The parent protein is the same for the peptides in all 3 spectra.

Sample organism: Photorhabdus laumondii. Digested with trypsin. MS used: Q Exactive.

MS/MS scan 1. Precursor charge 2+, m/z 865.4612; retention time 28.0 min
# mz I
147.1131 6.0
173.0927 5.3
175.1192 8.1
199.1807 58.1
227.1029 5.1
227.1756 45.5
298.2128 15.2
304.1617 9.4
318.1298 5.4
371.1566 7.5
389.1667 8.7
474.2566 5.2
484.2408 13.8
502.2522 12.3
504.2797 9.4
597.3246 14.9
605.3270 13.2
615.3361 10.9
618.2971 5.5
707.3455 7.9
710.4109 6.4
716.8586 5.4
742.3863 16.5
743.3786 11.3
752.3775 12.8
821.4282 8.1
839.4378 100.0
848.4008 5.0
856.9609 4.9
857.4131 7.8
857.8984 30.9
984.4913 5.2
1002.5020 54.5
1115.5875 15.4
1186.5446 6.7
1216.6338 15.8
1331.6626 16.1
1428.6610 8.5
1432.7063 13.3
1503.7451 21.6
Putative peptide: LIATDTIYPHTGQTAK (99%)
Assigned peaks: 147.1131 = y1; 173.0927 = int AT; 199.1807 = a2; 227.1756 = b2; 298.2128 = b3; 318.1298 = int TDT; 389.1667 = int ATDT; 504.2797 = y5; 597.3246 = b6-H2O; 605.3270 = y6; 615.3361 = b6; 710.4109 = b7-H2O; 716.8586 = y13^2; 742.3863 = y7; 743.3786 = y14-H2O^2; 752.3775 = y14^2; 821.4282 = y8-H2O; 839.4378 = y8; 984.4913 = y9-H2O; 1002.5020 = y9; 1115.5875 = y10; 1216.6338 = y11; 1331.6626 = y12; 1432.7063 = y13; 1503.7451 = y14

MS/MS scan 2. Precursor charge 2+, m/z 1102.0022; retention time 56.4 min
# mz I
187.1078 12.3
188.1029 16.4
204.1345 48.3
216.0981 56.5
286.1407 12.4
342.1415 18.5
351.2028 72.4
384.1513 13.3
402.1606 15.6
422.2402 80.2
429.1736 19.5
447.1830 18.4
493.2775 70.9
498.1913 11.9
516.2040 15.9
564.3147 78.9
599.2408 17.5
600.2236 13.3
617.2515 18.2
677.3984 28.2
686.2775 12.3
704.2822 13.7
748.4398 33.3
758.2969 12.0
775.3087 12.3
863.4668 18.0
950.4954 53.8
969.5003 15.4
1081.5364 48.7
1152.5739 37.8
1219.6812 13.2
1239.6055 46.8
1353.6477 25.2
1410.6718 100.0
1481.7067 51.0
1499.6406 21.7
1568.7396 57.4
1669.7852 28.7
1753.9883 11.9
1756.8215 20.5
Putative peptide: NTSGSSTSAGNSAMSDALAAAFGK (99%)
Assigned peaks: 187.1078 = y2-NH3; 188.1029 = a2; 204.1345 = y2; 216.0981 = b2; 342.1415 = b4-H2O; 351.2028 = y3; 422.2402 = y4; 429.1736 = b5-H2O; 447.1830 = b5; 493.2775 = y5; 516.2040 = b6-H2O; 564.3147 = y6; 617.2515 = b7-H2O; 677.3984 = y7; 704.2822 = b8-H2O; 748.4398 = y8; 863.4668 = y9; 950.4954 = y10; 1081.5364 = y11; 1152.5739 = y12; 1239.6055 = y13; 1353.6477 = y14; 1410.6718 = y15; 1481.7067 = y16; 1568.7396 = y17; 1669.7852 = y18; 1756.8215 = y19

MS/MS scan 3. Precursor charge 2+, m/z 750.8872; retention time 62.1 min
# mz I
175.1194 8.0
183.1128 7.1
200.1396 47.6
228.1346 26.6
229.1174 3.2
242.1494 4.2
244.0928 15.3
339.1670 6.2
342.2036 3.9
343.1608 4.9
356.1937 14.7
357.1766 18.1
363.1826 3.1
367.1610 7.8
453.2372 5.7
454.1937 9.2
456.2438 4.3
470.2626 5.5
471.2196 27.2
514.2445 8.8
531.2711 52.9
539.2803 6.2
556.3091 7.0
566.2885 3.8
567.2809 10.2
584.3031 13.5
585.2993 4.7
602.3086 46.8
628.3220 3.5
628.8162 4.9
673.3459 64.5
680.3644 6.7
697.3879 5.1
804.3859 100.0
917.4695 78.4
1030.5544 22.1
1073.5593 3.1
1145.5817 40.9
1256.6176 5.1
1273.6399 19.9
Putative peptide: NLQDLLMAAPAGMR (99%)
Assigned peaks: 175.1194 = y1; 200.1396 = a2; 228.1346 = b2; 229.1174 = int DL; 242.1494 = int LQ; 244.0928 = int QD; 339.1670 = b3-NH3; 342.2036 = int DLL; 356.1937 = b3; 357.1766 = int LQD; 363.1826 = y3; 454.1937 = b4-NH3; 470.2626 = int LQDL; 471.2196 = b4; 514.2445 = y5-NH3; 531.2711 = y5; 556.3091 = a5; 566.2885 = b5-H2O; 567.2809 = b5-NH3; 584.3031 = b5; 585.2993 = b5 M+1; 602.3086 = y6; 628.3220 = y12-H2O^2; 628.8162 = y12-NH3^2; 673.3459 = y7; 680.3644 = b6-NH3; 697.3879 = b6; 804.3859 = y8; 917.4695 = y9; 1030.5544 = y10; 1145.5817 = y11; 1256.6176 = y12-NH3; 1273.6399 = y12

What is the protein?
S1 RNA-binding domain-containing protein (GPY51_18545, A0A6L9JSL3).

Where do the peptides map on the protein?
NLQDLLMAAPAGMR (313-326), LIATDTIYPHTGQTAK (350-365), NTSGSSTSAGNSAMSDALAAAFGK (751-774).

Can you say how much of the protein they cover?
They account for 54 of the protein's 776 residues (7%).